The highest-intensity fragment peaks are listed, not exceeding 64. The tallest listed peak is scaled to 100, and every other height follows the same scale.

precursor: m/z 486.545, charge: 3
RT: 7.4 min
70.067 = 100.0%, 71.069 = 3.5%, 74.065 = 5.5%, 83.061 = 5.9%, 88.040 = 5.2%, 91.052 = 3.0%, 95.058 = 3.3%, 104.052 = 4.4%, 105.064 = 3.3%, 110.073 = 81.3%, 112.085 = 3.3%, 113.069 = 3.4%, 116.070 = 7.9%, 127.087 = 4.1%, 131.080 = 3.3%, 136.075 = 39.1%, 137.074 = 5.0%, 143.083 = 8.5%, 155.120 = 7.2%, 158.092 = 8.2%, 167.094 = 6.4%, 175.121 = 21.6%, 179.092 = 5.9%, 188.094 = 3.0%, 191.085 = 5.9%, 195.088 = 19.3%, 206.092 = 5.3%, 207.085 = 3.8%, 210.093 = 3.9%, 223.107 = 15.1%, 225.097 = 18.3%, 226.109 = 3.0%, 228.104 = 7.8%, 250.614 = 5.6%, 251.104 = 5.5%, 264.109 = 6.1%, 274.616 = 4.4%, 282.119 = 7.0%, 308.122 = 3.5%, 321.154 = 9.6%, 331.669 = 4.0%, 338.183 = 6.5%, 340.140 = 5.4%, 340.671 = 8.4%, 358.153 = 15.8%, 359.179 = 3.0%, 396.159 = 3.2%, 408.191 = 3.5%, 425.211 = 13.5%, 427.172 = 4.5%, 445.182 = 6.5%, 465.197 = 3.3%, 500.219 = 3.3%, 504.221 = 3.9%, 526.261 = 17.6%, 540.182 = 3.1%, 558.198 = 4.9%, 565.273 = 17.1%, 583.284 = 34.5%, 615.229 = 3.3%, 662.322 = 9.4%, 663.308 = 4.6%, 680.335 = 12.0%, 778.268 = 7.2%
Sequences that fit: {"YGHSMSDPGTSYR": "90%"}
Chemical formula: C61H88N18O22S
Theoretical neutral mass: 1456.6041 Da
Matched intensity: 79%
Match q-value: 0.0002
Marked peaks: immonium P (70.067); immonium P iso1 (71.069); immonium D (88.040); immonium M (104.052); immonium H (110.073); immonium R-17 (112.085); immonium Y (136.075); y1-17 (158.092); int GH-28 (167.094); y1 (175.121); int GH (195.088); int HS-18 (207.085); int SY-28 (223.107); int HS (225.097); int SY (251.104); int GHS-18 (264.109); int GHS (282.119); y2-17 (321.154); y6-18(2+) (331.669); y2 (338.183); b3-18 (340.140); y6(2+) (340.671); b3 (358.153); y3-17 (408.191); y3 (425.211); b4-18 (427.172); b4 (445.182); y4 (526.261); y5-18 (565.273); y5 (583.284); y6-18 (662.322); y6-17 (663.308); y6 (680.335); b7 (778.268)

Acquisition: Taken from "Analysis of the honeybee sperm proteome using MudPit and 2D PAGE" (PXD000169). Sample from Apis mellifera. Experimental condition: material: sperm; time: adult male, 2-3 weeks after emergence; method: MudPIT, strong cation exchange then C18, Agilent QTOF. Digestion protease: trypsin.